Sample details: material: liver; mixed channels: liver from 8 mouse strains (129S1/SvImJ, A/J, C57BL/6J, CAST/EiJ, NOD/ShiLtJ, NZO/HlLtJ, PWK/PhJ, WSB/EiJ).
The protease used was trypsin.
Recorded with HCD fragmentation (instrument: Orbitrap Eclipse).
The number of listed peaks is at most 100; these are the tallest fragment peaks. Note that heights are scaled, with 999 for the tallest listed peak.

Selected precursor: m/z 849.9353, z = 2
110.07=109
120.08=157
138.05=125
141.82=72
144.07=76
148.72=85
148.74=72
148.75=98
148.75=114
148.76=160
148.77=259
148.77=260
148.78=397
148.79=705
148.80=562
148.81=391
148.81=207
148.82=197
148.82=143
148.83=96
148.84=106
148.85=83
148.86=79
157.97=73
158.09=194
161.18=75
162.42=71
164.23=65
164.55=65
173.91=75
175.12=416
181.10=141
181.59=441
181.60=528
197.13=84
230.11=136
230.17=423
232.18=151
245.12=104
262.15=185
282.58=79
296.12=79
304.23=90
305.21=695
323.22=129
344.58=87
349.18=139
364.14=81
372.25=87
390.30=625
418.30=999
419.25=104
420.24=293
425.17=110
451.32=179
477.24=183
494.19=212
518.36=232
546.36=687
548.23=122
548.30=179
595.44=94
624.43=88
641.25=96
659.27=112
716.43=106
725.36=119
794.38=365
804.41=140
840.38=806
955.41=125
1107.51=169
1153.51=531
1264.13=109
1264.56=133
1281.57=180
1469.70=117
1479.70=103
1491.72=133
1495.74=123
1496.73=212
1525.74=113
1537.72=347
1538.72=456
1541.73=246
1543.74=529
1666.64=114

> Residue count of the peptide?
Number of residues: 12.

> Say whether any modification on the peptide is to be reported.
Yes, the peptide carries a TMTpro tag on the N-terminus.

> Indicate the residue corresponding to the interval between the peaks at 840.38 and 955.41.
Spacing 115.03 -> aspartate (D), residue mass 115.03.

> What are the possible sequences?
[TMTpro]-LQPTDDFTQSSR
Confidence: firm, 99%
Not ruled out: n/a

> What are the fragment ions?
175.12 y1, 262.15 y2, 349.18 y3, 477.24 y4, 725.36 y6, 840.38 y7, 955.41 y8, 1153.51 y10, 1281.57 y11, 418.30 b1, 546.36 b2, 158.09 y1-NH3, 245.12 y2-NH3, 390.30 a1, 518.36 a2, 120.08 immonium F, 305.21 cleaved tag

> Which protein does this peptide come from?
Phenazine biosynthesis-like domain-containing protein 2 (Pbld2, Q9CXN7), residues 53 to 64.

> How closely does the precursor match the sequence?
From the calculated m/z, 849.9345, an error of +0.9 ppm follows.

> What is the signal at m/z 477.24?
Ion y4 is the peak at m/z 477.24: the last 4 residues (QSSR), charge 1+.

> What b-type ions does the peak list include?
b1 and b2.